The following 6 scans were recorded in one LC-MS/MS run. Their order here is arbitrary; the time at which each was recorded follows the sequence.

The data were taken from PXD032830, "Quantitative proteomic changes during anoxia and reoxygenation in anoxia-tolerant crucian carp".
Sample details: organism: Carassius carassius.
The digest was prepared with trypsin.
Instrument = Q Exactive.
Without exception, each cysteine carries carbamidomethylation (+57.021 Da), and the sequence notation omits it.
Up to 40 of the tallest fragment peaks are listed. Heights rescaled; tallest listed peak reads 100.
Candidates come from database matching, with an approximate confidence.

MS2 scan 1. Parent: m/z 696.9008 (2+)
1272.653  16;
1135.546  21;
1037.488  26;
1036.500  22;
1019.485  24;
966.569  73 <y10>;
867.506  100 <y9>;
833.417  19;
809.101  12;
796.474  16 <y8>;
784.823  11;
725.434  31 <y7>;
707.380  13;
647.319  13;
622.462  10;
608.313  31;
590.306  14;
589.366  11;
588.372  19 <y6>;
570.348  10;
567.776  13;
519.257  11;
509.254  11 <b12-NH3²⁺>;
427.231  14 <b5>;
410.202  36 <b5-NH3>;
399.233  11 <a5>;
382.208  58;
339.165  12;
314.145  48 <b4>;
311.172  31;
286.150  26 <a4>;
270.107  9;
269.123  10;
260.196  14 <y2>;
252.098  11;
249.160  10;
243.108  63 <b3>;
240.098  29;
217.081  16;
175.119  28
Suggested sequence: AGNALVAAHGATVLK
Probability correct: 0.99
Competing matches: nothing close
tR = 29.4 min

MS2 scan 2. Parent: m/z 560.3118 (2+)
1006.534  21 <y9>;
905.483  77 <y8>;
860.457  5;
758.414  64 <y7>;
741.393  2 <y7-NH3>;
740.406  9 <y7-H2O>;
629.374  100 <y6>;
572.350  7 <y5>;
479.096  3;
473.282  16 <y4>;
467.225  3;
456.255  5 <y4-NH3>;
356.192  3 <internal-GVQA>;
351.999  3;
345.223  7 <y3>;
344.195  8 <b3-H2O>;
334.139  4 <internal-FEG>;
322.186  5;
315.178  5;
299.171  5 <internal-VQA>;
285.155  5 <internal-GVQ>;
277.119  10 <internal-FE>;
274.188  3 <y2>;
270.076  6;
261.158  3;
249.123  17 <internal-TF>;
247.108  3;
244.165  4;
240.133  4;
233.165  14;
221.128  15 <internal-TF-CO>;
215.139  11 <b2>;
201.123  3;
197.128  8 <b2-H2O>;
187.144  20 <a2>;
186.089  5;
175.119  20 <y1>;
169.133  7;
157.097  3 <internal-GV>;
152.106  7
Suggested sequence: LTFEGVQAVR
Probability correct: 0.99
Competing matches: nothing close
tR = 59.7 min

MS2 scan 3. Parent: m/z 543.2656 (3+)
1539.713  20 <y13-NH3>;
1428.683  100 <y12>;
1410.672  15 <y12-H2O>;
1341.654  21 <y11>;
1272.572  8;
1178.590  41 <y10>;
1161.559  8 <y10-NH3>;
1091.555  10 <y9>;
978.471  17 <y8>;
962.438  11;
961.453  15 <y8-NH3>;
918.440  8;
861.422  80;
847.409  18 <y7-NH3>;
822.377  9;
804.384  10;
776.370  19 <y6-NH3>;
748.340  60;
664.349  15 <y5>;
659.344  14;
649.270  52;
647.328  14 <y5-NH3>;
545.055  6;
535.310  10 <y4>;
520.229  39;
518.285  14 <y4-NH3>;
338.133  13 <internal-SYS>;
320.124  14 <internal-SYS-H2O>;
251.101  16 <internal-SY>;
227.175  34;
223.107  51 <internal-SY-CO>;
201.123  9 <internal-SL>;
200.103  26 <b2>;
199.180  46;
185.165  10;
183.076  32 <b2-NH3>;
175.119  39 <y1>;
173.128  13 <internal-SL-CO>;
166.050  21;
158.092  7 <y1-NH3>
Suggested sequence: AQSYSLNAEEGFRR
Probability correct: 0.99
Competing matches: nothing close
tR = 38.1 min

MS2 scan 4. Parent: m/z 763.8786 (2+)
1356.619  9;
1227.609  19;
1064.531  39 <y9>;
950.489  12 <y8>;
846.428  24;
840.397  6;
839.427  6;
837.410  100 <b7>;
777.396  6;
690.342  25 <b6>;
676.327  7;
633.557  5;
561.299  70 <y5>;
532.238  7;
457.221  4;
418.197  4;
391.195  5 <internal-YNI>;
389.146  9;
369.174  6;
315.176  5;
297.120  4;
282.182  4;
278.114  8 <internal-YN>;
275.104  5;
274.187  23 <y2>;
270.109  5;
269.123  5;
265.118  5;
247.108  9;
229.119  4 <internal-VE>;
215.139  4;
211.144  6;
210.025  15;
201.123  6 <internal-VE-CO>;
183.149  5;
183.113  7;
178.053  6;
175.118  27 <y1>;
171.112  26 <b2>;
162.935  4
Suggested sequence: AVEYNIFEGTEVR
Probability correct: 0.99
Competing matches: nothing close
tR = 85.8 min

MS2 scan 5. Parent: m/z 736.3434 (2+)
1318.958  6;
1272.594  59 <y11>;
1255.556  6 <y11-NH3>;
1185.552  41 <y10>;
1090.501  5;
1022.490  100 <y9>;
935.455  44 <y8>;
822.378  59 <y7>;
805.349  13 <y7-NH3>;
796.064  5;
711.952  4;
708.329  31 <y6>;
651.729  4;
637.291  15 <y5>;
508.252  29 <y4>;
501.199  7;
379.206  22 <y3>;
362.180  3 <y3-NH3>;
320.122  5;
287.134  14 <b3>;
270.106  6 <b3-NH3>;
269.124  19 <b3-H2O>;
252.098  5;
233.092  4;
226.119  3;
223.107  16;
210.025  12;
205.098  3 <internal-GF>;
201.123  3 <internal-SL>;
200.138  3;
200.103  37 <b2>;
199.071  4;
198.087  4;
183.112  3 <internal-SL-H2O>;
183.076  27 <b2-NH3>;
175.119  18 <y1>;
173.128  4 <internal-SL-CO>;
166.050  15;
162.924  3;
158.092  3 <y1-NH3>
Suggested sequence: AQSYSLNAEEGFR
Probability correct: 0.99
Competing matches: nothing close
tR = 55.0 min

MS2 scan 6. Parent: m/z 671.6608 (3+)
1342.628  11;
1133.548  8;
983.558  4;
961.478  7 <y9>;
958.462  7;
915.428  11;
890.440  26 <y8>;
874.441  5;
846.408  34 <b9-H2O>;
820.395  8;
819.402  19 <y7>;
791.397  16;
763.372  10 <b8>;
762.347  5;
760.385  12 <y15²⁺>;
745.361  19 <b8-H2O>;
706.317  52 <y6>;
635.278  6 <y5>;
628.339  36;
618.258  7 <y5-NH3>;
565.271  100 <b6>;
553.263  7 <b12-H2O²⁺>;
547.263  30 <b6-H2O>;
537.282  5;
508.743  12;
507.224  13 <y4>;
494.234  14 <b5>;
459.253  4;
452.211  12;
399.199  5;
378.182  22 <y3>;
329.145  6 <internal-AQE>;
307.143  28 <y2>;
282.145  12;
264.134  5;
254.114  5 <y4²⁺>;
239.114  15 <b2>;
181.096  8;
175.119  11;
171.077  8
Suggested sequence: HTSPAAPTTSTAALAQEACK
Probability correct: 0.99
Competing matches: nothing close
tR = 31.1 min